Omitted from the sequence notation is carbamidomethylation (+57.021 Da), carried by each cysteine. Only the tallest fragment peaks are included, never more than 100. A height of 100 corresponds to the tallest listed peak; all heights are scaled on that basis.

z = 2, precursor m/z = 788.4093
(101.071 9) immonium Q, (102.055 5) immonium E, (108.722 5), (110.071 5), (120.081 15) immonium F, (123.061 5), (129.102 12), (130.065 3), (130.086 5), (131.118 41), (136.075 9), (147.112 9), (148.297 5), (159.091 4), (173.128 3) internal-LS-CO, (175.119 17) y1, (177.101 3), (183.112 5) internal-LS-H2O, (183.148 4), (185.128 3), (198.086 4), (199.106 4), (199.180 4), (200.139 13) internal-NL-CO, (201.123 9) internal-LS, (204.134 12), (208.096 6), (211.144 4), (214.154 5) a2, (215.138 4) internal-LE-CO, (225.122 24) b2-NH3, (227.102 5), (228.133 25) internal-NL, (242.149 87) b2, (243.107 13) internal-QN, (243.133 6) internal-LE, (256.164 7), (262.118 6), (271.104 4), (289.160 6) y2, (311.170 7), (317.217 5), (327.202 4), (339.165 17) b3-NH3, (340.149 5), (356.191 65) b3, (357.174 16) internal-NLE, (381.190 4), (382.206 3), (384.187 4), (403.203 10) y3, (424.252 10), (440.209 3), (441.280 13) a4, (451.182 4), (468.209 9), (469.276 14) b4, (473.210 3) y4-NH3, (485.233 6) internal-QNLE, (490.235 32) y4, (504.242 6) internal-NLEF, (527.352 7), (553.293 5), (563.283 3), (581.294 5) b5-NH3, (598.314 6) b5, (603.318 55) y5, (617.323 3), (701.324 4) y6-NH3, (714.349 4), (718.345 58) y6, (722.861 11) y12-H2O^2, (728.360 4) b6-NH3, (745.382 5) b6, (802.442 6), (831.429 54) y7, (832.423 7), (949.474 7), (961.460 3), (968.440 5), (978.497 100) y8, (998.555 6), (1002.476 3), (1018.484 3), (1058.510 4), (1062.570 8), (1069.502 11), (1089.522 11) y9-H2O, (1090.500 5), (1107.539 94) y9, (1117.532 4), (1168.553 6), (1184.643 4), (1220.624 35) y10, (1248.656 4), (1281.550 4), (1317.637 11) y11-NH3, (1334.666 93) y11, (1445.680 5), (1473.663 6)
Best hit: LQNLEFLDLSNNR - 99%
Modified residues: none; Precursor error: -0.8 ppm; Share of listed intensity explained: 74%; Backbone bonds with an ion: 11 of 12; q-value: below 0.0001; Precursor neutral mass: 1574.804 Da; Stretches of unproven order: L1-Q2

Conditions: Sample species: Marchantia polymorpha. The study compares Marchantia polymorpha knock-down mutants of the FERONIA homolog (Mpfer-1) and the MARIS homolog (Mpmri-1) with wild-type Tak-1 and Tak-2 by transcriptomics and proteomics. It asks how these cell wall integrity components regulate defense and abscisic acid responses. Sample details: run type: fraction series; material: thallus with rhizoids; pooled conditions: Tak-1, Tak-2, Mpfer-1, Mpmri-1; extract: strong cation exchange fractionation; fraction: SCX fraction 8. Digestion was done with trypsin. The spectra come from Q Exactive Plus, and fragmentation was by HCD.